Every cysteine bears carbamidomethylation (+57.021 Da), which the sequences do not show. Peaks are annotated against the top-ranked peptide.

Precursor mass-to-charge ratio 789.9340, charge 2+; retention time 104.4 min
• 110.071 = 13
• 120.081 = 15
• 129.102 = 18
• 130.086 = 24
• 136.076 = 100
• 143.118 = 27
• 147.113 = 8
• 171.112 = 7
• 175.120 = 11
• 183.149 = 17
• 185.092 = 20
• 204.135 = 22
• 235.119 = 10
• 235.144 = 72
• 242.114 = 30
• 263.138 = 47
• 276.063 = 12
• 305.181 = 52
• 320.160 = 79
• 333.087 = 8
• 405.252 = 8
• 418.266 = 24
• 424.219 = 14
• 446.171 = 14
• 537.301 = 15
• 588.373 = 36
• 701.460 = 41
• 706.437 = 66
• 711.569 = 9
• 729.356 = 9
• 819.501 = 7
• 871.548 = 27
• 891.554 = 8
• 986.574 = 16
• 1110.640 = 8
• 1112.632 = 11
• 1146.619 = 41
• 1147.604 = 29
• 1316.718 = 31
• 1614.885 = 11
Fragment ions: y1 147.113, y2 204.135, y3 305.181, y4 418.266, y6 588.373, y7 701.460, y9 871.548, y10 986.574, y11 1146.619, y13 1316.718, b2 263.138, b3 320.160, y1-H2O 129.102, y1-NH3 130.086, a2 235.144, internal-GI-CO 143.118, internal-GI 171.112, internal-CD 276.063, internal-CDG 333.087, internal-GICD 446.171, Y immonium 136.076
Top candidate: VYGICDGILGLITGK (99%)
Mods: only the fixed ones; Molecular formula: C71H119N17O21S; Error: +3.0 ppm; Share of listed intensity explained: 69%; Backbone bonds with an ion: 11 of 14; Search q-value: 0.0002; Observed mass: 1577.853 Da

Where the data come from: organism=Apis mellifera. Protein cleavage by trypsin. Measured on Q Exactive.